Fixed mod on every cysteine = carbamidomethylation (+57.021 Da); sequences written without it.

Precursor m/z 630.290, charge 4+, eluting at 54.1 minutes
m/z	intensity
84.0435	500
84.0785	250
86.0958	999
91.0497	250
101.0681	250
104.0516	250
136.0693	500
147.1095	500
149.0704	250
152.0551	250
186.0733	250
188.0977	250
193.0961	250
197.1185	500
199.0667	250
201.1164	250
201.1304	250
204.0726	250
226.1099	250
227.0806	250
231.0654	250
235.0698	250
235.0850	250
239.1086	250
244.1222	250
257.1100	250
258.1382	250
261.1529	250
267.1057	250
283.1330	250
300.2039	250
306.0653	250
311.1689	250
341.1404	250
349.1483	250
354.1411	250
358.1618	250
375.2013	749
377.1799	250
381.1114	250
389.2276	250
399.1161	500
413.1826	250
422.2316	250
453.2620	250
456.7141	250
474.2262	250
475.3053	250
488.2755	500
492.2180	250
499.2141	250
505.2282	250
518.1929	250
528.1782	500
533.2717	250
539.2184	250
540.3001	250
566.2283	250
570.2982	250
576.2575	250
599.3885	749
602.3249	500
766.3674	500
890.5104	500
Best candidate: EDDGFYMGVGYQIGGAQQNINNK
Confidence in the match: 0.60
Marked peaks: 261.1529 is y2, 375.2013 is y3, 488.2755 is y4, 602.3249 is y5, 570.2982 is y11-17^2, 399.1161 is b4-18, 84.0435 is imm E-18, 86.0958 is imm L/I, 104.0516 is imm M

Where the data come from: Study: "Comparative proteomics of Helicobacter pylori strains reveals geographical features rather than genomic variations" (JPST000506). Sample details: organism: Helicobacter pylori. Digestion was done with trypsin.